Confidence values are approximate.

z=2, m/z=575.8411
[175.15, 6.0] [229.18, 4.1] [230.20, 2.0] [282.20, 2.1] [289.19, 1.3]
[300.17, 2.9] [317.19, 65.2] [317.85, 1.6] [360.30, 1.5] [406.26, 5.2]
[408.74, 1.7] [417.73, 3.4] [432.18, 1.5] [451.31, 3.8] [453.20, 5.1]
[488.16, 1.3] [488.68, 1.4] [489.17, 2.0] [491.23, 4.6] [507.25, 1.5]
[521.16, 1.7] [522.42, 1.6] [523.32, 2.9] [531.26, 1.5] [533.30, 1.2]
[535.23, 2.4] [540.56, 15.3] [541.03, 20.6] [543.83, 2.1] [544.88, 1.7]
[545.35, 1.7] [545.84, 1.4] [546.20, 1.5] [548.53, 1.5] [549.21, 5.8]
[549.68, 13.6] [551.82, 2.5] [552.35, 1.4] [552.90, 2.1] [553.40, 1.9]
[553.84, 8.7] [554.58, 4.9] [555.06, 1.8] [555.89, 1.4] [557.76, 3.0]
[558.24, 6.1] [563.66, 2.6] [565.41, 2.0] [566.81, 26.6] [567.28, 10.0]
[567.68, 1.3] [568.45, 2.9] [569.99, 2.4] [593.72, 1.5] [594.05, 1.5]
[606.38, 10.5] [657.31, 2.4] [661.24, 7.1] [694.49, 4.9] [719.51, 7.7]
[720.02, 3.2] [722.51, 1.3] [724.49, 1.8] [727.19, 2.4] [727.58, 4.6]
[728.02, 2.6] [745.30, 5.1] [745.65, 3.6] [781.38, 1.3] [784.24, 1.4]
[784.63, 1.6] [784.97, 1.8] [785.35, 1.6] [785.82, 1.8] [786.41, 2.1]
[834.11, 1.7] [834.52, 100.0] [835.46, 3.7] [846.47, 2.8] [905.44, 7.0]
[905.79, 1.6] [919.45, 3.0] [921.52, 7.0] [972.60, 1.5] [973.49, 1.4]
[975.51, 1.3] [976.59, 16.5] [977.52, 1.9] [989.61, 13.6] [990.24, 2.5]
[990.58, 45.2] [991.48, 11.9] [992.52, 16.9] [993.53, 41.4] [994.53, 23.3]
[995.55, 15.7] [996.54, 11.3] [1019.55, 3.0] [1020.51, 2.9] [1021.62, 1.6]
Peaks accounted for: [(175.15, "y(1) +R"), (317.19, "y(3) +AA"), (406.26, "b(1) +[TMTpro]-T"), (606.38, "b(3) +TV"), (719.51, "b(4) +L"), (834.52, "b(5) +D"), (905.44, "b(6) +A"), (976.59, "b(7) +A"), (229.18, "y(2)-NH3"), (300.17, "y(3)-NH3"), (566.81, "p-H2O^2"), (835.46, "b(5)+i"), (977.52, "b(7)+i")]
Rank 1: [TMTpro]-TTVLDAAR 99%
Modified residues: a TMTpro tag on the N-terminus
Calculated monoisotopic mass: 1149.6678 Da
Explained intensity: 37%
Bonds covered: 6 of 7
From protein: ATP-grasp domain-containing protein (KY5_4565, A0A291QDP5)
Position in protein: 44-51
Taxon: Streptomyces formicae
Neutral mass: 1149.668 Da
Residues the ladder does not order: T2-V3

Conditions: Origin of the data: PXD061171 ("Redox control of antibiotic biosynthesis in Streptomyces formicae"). The sample is from Streptomyces formicae. Sample conditions: material: whole-cell biomass; medium: SFM agar; time: 5 days growth. The proteins were cleaved with trypsin. Peptides were fragmented with CID and the spectra were recorded on Orbitrap Eclipse. Low-resolution MS/MS; allow 0.5 m/z on fragment masses.